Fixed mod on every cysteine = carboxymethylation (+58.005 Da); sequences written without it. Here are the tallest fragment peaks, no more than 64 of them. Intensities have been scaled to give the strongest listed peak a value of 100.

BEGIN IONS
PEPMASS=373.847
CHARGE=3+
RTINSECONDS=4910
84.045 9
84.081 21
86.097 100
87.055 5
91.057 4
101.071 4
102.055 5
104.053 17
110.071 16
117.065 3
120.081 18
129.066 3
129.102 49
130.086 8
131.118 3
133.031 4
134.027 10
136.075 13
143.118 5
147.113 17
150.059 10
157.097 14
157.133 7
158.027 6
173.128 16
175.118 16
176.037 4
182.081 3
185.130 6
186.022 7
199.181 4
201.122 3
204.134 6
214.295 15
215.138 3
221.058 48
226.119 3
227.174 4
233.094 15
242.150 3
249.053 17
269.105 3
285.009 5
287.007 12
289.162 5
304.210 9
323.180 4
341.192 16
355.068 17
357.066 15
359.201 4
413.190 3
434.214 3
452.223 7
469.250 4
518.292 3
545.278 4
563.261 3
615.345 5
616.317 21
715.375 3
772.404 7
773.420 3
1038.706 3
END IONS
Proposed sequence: SCVGVFQHGK, 99%
Modifications: only the fixed ones; Monoisotopic mass: 1118.5179 Da; Share of listed intensity explained: 40%; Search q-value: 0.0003; Residues whose order the peaks leave open: S1-C2, G4-V5
Interpreted peaks: 147.113 = y1 | 204.134 = y2 | 341.192 = y3 | 469.250 = y4 | 616.317 = y5 | 772.404 = y7 | 249.053 = b2 | 129.102 = y1-H2O | 130.086 = y1-NH3 | 323.180 = y3-H2O | 452.223 = y4-NH3 | 221.058 = a2 | 413.190 = internal FQH | 84.045 = immonium Q-NH3 | 84.081 = immonium K-NH3 | 101.071 = immonium Q | 110.071 = immonium H | 120.081 = immonium F

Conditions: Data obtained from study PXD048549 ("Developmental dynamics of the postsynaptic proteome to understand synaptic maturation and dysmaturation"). Organisms in this study: Callithrix jacchus and Mus musculus. Sample details: health: normal; time: adult; extract: postsynaptic density fraction. Protein digestion was performed with trypsin. Instrument used: Q Exactive HF-X. Fragmentation used: HCD.